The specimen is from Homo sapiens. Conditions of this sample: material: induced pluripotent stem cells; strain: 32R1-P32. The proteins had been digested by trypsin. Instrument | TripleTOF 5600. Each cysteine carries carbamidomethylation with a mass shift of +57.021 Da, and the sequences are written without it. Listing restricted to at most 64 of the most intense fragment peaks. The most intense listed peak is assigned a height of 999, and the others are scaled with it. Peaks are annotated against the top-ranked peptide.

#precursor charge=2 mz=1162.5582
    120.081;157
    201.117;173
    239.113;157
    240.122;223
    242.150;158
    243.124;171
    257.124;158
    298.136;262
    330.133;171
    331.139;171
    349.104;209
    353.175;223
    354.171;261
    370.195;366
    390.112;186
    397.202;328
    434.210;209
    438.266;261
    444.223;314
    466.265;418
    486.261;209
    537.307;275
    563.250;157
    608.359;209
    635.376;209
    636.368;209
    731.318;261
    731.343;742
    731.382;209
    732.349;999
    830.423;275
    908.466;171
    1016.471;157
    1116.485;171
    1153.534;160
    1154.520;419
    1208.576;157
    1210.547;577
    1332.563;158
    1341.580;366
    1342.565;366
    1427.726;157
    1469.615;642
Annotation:
y6: 731.343
y12: 1469.615
y10: 1210.547
b5-17: 466.265
y11: 1341.580
b6-17: 537.307
y7: 830.423
b4-17: 353.175
y3: 434.210
b7-18: 635.376
b7-17: 636.368
y9: 1153.534
internal AGL: 242.150
b3: 257.124
y4: 563.250
b3-18: 239.113
Sequence: QAGLLAVMAQMGCYVPAEVCR
Conf.: strong
Also possible: none found
Formula: C98H162N28O29S4 | Calculated mass: 2323.0945 Da | Mass error: +3.1 ppm | Share of listed intensity explained: 42% | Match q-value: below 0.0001 | Protein: DNA mismatch repair protein Msh6 (MSH6, P52701) | Taxon: Homo sapiens | Neutral mass: 2323.102 Da | Order not shown by the fragments: Q1-G3, L4-A9, C13-Y14, P16-A17, V19-R21